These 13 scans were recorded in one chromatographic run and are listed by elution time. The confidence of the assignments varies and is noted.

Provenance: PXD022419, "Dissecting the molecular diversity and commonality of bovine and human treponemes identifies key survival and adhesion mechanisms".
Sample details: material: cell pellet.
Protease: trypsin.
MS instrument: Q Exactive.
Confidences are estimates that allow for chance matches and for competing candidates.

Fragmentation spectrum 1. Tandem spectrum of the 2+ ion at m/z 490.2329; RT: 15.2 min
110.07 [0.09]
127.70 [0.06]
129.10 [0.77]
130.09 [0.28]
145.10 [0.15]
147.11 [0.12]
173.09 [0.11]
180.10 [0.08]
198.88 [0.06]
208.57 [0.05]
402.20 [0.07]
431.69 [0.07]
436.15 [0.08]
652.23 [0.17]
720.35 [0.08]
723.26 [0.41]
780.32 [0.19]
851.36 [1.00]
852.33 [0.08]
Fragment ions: none
Potential peptides: unassigned

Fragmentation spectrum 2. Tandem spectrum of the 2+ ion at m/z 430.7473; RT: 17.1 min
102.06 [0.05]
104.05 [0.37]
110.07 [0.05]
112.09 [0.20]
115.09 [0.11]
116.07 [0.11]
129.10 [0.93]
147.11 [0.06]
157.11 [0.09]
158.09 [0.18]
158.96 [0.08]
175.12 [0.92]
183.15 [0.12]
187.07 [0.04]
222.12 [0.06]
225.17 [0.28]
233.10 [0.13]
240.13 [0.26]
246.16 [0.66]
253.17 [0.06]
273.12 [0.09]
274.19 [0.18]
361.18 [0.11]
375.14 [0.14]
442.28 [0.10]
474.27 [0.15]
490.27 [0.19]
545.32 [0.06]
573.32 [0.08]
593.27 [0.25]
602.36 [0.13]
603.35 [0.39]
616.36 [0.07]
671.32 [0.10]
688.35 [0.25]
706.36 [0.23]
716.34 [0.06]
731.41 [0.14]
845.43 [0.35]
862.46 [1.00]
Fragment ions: immonium E = 102.06 | immonium R-NH3 = 112.09 | y1-H2O = 157.11 | y1-NH3 = 158.09 | y1 = 175.12 | b2-H2O = 240.13 | y2 = 274.19 | y4 = 490.27 | y5 = 603.35
Potential peptides:
1. KELSEVR | more likely than not, 80%
2. another sequence or form | less likely, 20%
Looks chimeric with: RIATMDR [z=2] - b4 = 442.28 | b5 = 573.32 | y5 = 593.27 | b6 = 688.35 | y6 = 706.36

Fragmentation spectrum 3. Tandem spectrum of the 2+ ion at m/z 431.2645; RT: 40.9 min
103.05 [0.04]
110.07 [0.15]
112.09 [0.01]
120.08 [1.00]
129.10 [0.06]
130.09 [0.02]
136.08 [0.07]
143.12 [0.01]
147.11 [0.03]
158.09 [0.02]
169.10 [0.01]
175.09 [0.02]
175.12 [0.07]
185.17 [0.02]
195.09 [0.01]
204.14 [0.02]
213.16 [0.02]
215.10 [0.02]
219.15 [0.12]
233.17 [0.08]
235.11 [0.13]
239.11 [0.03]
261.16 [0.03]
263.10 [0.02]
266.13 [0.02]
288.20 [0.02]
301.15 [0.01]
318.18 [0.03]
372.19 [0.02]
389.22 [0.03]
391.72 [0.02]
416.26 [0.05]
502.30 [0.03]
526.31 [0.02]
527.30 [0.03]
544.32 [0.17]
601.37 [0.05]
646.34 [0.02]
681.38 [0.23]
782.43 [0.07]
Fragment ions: immonium F = 120.08 | y1-H2O = 129.10 | y1-NH3 = 130.09 | y1 = 147.11 | int(LV-CO) = 185.17 | y2 = 204.14 | int(LV) = 213.16 | a2 = 233.17 | b2 = 261.16 | y3-NH3 = 301.15 | y3 = 318.18 | y4-NH3 = 372.19 | y4 = 389.22 | y5 = 502.30 | y6 = 601.37
Potential peptides:
1. FLVLANGK | highly likely, 95%
Modifications: none | Backbone bonds with an ion: 6 of 7
Looks chimeric with: FVDFTHQQLR [z=3] - y1 = 175.12 | y2 = 288.20 | y3 = 416.26 | y4 = 544.32 | y5 = 681.38 | y6 = 782.43

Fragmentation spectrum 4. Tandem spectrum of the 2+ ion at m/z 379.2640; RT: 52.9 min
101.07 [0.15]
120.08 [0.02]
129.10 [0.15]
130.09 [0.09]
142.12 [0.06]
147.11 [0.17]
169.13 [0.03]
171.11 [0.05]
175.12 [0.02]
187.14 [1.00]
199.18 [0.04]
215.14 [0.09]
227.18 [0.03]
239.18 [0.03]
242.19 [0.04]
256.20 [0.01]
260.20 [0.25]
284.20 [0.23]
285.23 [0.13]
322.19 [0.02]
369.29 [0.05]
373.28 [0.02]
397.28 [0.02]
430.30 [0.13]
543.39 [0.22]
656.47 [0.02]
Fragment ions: y1-H2O = 129.10 | y1-NH3 = 130.09 | y1 = 147.11 | int(LG) = 171.11 | a2 = 187.14 | int(LL-CO) = 199.18 | b2 = 215.14 | int(LL) = 227.18 | y2-H2O = 242.19 | y2 = 260.20 | int(LLG) = 284.20 | y3 = 373.28 | int(LLGI) = 397.28 | y4 = 430.30 | y5 = 543.39 | y6 = 656.47
Potential peptides:
1. TLLGILK | almost certain, 98%
Modifications: none | Backbone bonds with an ion: 6 of 6

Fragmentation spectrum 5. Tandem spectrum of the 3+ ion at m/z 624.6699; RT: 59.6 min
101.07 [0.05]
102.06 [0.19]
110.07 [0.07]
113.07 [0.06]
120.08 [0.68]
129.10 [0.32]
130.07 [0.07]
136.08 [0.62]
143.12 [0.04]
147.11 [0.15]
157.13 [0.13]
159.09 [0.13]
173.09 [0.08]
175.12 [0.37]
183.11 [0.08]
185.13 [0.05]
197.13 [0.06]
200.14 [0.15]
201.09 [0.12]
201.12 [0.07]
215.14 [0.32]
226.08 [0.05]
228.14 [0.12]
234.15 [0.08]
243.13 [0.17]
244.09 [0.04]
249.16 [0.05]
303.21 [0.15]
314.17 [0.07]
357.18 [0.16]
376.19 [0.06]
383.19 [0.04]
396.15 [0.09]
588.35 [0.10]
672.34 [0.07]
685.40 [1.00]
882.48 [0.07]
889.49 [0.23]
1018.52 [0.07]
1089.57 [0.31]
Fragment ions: none
Potential peptides: no peptide assigned

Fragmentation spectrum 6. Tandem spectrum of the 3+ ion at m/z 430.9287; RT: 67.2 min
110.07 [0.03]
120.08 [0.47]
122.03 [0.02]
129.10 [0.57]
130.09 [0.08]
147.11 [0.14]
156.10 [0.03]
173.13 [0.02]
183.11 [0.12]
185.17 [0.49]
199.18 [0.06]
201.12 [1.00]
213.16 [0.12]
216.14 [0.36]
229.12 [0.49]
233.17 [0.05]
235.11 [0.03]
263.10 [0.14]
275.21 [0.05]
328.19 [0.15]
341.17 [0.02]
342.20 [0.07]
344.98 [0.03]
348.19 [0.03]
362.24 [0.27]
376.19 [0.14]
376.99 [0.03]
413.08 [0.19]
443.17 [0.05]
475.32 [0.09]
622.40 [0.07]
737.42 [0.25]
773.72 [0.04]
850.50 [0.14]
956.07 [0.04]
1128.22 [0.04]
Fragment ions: none
Potential peptides: unidentified

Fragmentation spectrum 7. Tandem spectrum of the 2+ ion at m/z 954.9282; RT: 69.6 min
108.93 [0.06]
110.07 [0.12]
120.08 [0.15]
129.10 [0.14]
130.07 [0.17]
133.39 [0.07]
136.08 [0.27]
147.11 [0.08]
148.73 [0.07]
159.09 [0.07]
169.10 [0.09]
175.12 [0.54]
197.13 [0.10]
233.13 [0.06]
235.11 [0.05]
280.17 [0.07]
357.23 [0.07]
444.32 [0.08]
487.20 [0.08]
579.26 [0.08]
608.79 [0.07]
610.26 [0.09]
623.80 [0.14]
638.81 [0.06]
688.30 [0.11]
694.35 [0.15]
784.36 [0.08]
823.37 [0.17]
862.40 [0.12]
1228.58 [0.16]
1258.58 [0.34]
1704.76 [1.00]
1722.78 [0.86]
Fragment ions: none
Potential peptides: no confident match

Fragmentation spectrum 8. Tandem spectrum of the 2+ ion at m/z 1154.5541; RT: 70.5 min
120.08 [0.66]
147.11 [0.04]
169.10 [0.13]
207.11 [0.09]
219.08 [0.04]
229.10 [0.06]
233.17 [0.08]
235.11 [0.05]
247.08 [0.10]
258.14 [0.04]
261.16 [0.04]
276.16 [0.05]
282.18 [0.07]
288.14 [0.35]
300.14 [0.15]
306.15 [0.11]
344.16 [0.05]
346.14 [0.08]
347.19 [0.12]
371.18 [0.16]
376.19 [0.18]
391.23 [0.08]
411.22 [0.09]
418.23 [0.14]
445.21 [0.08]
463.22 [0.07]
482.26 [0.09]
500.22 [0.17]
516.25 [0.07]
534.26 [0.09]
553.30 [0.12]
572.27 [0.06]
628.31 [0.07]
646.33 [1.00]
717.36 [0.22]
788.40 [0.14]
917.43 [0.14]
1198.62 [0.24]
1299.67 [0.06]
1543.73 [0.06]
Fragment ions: none
Potential peptides: not identified
Part of the spectrum fits: ASFIDMVDETPAIEAAPMAAEK [z=2] - y1 = 147.11 | y2 = 276.16 | b3 = 306.15 | y3 = 347.19 | y4 = 418.23 | y6 = 646.33 | y7 = 717.36 | y12 = 1198.62 | y15 = 1543.73

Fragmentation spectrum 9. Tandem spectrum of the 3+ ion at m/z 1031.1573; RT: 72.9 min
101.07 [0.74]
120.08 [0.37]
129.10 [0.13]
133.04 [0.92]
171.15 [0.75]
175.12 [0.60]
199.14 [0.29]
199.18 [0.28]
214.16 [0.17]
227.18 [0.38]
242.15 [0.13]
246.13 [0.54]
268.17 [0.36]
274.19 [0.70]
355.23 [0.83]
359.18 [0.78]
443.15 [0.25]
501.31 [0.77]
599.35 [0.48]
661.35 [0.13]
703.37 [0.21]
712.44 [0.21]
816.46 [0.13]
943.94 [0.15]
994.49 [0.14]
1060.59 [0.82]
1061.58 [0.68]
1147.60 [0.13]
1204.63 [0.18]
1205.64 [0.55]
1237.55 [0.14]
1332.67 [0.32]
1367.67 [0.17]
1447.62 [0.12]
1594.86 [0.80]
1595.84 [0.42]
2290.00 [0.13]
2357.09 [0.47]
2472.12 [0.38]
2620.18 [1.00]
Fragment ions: none
Potential peptides: none found

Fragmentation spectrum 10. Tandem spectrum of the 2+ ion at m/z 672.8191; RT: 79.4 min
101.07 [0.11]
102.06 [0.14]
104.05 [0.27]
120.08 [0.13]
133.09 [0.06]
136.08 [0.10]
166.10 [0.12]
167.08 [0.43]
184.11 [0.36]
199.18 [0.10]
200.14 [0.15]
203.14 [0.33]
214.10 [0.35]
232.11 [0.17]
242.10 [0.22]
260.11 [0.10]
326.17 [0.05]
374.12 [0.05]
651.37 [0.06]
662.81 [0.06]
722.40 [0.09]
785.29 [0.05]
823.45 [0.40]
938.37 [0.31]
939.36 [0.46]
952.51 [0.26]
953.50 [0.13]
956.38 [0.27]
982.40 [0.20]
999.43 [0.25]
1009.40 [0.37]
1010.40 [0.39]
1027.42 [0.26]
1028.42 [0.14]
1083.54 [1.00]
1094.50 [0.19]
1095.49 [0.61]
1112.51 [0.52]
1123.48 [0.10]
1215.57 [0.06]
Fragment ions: none
Potential peptides: unassigned

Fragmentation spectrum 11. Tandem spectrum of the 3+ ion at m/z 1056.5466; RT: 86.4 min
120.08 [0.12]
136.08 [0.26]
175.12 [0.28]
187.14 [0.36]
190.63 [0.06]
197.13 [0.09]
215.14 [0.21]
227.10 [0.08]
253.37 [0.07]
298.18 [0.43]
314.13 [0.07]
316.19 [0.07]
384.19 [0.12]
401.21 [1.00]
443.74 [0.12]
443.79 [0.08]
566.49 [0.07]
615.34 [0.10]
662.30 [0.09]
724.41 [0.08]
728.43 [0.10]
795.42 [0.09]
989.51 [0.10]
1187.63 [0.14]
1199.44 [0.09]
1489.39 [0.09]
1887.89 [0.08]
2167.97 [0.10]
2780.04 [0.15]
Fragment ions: immonium F = 120.08 | immonium Y = 136.08 | y1 = 175.12 | a2 = 187.14 | b2-H2O = 197.13 | b2 = 215.14 | int(PE) = 227.10 | b3-H2O = 298.18 | b3 = 316.19 | y3-NH3 = 384.19 | y3 = 401.21 | y5 = 615.34 | y6 = 728.43 | y11 = 1187.63
Potential peptides:
1. TITIPESITDIGNYVFTDSGVTDITIPER | highly likely, 90%
Modifications: none | Backbone bonds with an ion: 7 of 28

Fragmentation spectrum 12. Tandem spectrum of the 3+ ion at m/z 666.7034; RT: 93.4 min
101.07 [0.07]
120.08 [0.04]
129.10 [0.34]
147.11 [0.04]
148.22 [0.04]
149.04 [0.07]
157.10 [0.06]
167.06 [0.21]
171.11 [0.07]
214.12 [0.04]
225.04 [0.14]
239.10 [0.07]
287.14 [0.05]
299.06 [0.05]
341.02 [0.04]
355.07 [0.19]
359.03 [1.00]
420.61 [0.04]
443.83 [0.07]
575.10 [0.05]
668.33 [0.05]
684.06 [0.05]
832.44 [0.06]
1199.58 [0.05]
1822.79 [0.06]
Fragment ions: none
Potential peptides: none found

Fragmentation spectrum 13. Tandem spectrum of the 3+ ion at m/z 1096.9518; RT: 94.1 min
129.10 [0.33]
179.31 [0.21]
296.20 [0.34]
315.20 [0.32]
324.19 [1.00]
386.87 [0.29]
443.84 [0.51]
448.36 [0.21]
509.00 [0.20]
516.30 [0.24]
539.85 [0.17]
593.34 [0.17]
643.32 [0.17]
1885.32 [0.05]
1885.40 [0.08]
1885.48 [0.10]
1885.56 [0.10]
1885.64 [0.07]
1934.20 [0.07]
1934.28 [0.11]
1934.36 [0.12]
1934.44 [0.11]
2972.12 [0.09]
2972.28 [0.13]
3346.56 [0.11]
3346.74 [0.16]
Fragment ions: none
Potential peptides: unidentified